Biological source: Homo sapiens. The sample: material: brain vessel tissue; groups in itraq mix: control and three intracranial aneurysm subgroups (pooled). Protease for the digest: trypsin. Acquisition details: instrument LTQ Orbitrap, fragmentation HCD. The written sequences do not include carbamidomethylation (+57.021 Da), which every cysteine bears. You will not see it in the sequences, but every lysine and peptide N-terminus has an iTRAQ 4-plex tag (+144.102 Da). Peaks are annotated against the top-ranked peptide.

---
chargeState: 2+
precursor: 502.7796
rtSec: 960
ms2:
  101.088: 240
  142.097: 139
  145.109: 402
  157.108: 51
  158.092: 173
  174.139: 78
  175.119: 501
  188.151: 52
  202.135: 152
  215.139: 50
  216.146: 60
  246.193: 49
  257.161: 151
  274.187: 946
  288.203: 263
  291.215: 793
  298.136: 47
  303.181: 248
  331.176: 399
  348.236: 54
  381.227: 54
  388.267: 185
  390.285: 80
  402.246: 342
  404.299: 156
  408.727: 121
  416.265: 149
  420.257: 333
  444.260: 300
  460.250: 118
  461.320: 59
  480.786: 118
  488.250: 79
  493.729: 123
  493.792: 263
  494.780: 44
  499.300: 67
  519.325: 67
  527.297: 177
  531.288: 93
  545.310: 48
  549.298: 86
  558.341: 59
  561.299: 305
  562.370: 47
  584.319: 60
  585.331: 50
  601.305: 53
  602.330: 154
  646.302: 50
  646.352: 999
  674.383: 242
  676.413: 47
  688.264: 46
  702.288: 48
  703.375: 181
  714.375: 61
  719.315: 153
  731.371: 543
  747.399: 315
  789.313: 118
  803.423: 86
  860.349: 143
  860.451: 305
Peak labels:
145.109	tag ion
157.108	y1-H2O
158.092	y1-NH3
174.139	a1
175.119	y1
257.161	y2-NH3
274.187	y2
303.181	a2
331.176	b2
416.265	a3
444.260	b3
460.250	y4
527.297	b4-H2O
545.310	b4
561.299	y5
584.319	b5-H2O
602.330	b5
674.383	y6
703.375	a6
731.371	b6
803.423	y7
Matches:
- GEITGEVR (50%)
- GELTGEVR (50%)
Neutral mass: 1003.545 Da